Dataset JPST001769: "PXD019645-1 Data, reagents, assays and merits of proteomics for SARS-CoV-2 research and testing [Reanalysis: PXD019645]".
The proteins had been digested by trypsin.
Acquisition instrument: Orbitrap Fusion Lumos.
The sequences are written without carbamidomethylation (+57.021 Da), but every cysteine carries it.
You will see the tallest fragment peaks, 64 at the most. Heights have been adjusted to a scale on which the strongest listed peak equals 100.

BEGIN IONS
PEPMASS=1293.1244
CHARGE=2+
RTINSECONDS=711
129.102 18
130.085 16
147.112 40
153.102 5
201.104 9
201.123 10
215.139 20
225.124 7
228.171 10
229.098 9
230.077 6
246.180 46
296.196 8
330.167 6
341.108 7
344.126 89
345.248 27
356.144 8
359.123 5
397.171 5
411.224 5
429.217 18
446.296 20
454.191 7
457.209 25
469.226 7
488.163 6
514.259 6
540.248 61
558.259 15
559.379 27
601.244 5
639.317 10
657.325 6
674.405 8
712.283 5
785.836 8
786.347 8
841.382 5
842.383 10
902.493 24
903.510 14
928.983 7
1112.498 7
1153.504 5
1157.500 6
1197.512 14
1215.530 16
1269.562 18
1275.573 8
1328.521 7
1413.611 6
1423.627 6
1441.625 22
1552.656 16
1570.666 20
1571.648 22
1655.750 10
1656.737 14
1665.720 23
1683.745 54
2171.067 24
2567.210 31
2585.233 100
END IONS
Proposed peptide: EIGDGEEGSGQRPEEIPMDLTVVK, very high, 99%
Molecular formula: C108H177N29O42S
Error: +0.6 ppm
Explained intensity: 76%
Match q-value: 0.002
Assignments:
mz,ion
2585.233,precursor
344.126,int. PMD
1683.745,b_16
246.180,y_2
147.112,y_1
559.379,y_5
345.248,y_3
457.209,int. IPMD
2171.067,y_20
902.493,y_8
1665.720,b_16-H2O
1441.625,b_14
446.296,y_4
215.139,a_2
1570.666,b_15
129.102,y_1-H2O
429.217,int. SGQR
1215.530,b_12
130.085,y_1-NH3
1552.656,b_15-H2O
558.259,int. PMDLT
1197.512,b_12-H2O
228.171,y_2-H2O
1655.750,a_16
842.383,b_16(2+)
201.123,int. TV
229.098,int. PM
201.104,int. PM-CO
356.144,int. PEE
674.405,y_6
785.836,b_15(2+)
469.226,int. PEEI
1112.498,b_21-NH3(2+)
454.191,b_5-H2O
225.124,b_2-H2O
230.077,int. GDG
657.325,int. PMDLTV
330.167,int. DLT
1423.627,b_14-H2O
1413.611,a_14
712.283,b_7-H2O
601.244,b_6
397.171,b_4-H2O